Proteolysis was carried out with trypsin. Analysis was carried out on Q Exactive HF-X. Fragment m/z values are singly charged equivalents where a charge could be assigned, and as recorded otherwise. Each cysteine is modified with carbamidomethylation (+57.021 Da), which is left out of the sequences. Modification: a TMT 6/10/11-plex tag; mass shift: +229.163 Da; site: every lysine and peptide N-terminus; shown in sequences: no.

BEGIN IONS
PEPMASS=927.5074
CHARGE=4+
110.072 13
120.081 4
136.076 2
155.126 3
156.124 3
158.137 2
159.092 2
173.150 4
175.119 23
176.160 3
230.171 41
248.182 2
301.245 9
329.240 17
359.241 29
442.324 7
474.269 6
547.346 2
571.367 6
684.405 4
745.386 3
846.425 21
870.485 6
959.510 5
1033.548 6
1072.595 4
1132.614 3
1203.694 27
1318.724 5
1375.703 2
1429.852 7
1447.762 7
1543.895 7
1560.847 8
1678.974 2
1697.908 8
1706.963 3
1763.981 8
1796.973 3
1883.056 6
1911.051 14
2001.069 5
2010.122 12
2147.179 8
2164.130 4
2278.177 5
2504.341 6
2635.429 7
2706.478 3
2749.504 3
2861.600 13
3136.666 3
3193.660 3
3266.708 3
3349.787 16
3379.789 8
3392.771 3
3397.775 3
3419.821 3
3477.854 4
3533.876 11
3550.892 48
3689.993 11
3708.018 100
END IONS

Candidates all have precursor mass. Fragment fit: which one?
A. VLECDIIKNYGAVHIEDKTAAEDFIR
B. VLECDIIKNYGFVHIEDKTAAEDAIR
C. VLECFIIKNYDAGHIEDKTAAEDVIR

B (VLECDIIKNYGFVHIEDKTAAEDAIR). Compare the matched b and y ions: 18 for A, 31 for B and 6 for C.

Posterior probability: 99%
Annotated peaks:
| m/z | ion |
|---|---|
| 110.072 | immonium H |
| 120.081 | immonium F |
| 136.076 | immonium Y |
| 175.119 | y1 |
| 230.171 | intact tag |
| 301.245 | a1 |
| 329.240 | b1 |
| 359.241 | y3 |
| 442.324 | b2 |
| 474.269 | y4 |
| 571.367 | b3 |
| 745.386 | y7 |
| 846.425 | b5 |
| 959.510 | b6 |
| 1072.595 | b7 |
| 1203.694 | y9 |
| 1318.724 | y10 |
| 1429.852 | b8 |
| 1447.762 | y11 |
| 1543.895 | b9 |
| 1560.847 | y12 |
| 1678.974 | a10 |
| 1697.908 | y13 |
| 1706.963 | b10 |
| 1763.981 | b11 |
| 1796.973 | y14 |
| 1883.056 | a12 |
| 1911.051 | b12 |
| 2001.069 | y16 |
| 2010.122 | b13 |
| 2147.179 | b14 |
| 2164.130 | y17 |
| 2278.177 | y18 |
| 2504.341 | b17 |
| 2635.429 | y19 |
| 2861.600 | b18 |
| 3136.666 | y23 |
| 3419.821 | b24 |